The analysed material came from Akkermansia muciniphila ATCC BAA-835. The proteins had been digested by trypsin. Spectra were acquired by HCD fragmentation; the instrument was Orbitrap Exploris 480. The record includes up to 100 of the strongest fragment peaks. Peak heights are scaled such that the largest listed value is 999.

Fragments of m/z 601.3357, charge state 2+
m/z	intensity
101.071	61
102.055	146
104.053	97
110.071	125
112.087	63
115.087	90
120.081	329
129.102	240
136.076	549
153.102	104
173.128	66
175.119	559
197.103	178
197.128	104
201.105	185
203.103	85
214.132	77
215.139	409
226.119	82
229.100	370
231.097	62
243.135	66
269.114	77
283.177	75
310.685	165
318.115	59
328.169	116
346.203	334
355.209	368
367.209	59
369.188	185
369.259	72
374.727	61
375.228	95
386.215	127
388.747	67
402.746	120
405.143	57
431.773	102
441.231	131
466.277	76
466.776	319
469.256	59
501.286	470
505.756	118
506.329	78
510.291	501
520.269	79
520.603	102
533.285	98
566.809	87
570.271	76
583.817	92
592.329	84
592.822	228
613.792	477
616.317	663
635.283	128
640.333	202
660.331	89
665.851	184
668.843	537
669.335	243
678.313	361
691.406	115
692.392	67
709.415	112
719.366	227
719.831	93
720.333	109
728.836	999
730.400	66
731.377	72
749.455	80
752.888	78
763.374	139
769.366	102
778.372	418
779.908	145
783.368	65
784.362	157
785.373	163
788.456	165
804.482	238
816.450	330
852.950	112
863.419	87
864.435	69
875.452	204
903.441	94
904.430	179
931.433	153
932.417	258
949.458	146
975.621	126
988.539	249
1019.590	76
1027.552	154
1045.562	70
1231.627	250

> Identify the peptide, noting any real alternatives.
GRLGVWFPNR (99%)

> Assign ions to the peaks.
immonium R-NH3	112.087
immonium F	120.081
y1	175.119
b2-NH3	197.103
b2	214.132
b4-NH3	367.209
y3-NH3	369.188
y3	386.215
b5-NH3	466.277
y4	533.285
precursor-H2O++	592.329
precursor-NH3++	592.822
y5	719.366
a7	788.456
b7	816.450
y7	875.452
y8	988.539
b9	1027.552
Probably co-isolated: EIPMVPGKWKMDVDR, 3+, precursor 600.98. Ions: b2 243.135, y5 635.283, y6 763.374, y7 949.458, y10 1231.627